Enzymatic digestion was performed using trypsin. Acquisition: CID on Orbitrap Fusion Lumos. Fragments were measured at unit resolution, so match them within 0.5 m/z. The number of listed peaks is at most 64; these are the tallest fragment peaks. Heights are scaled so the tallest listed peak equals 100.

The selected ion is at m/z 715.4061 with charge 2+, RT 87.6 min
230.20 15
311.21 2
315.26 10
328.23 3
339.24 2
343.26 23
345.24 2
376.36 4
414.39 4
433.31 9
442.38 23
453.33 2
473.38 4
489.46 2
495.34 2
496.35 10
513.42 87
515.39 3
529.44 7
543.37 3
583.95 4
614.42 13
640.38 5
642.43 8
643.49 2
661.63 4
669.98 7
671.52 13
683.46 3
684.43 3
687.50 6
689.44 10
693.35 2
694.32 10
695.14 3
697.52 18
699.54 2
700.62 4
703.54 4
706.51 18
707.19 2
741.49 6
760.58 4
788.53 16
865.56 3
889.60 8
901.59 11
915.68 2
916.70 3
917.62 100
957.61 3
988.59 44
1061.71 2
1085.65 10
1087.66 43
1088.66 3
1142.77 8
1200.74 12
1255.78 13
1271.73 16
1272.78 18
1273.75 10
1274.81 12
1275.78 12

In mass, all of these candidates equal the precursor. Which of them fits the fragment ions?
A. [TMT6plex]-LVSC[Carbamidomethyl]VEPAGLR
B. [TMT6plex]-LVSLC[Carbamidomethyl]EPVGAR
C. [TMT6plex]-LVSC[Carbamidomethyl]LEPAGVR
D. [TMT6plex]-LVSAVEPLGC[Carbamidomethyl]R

Best fit: A

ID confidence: 99%
Annotation: 315.26: a1; 328.23: y3-NH3; 343.26: b1; 345.24: y3; 414.39: a2; 442.38: b2; 496.35: y5-NH3; 513.42: y5; 529.44: b3; 642.43: y6; 643.49: y6 isotope; 671.52: b4-H2O; 689.44: b4; 706.51: p-H2O++; 741.49: y7; 760.58: a5; 788.53: b5; 889.60: a6; 901.59: y8; 917.62: b6; 988.59: y9; 1085.65: b8; 1087.66: y10; 1088.66: y10 isotope; 1142.77: b9; 1255.78: b10